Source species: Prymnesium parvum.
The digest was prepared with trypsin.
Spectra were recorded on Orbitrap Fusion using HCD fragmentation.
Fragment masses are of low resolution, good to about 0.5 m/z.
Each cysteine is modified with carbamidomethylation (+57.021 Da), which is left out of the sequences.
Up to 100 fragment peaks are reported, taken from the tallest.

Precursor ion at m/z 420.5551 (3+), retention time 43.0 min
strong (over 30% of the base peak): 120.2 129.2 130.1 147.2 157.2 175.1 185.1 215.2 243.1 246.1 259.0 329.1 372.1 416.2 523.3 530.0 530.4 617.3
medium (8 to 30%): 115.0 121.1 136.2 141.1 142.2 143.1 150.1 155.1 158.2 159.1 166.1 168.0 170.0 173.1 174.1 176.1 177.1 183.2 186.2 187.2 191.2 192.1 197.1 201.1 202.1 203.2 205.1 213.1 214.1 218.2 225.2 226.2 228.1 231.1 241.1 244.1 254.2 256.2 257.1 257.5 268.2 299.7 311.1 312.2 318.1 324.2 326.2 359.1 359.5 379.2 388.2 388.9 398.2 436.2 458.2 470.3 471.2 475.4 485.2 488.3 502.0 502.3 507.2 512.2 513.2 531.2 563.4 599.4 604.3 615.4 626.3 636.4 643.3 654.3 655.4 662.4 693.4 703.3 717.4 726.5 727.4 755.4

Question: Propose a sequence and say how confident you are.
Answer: RGDSNIEEIVK
Estimated confidence: firm, 99%
Could also be: none

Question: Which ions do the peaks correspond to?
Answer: 530.4 -> b5; 147.2 -> y1; 246.1 -> y2; 129.2 -> a1 or y1-18; 329.1 -> b3; 416.2 -> b4; 617.3 -> y5; 488.3 -> y4; 470.3 -> y4-18; 398.2 -> b4-18; 643.3 -> b6; 312.2 -> b3-17; 228.1 -> y2-18; 471.2 -> y4-18 iso1; 311.1 -> b3-18; 531.2 -> b5 iso1

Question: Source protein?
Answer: Photosystem II 11 kDa protein (AB1Y20_019571, A0AB34JS57), residues 94 to 104.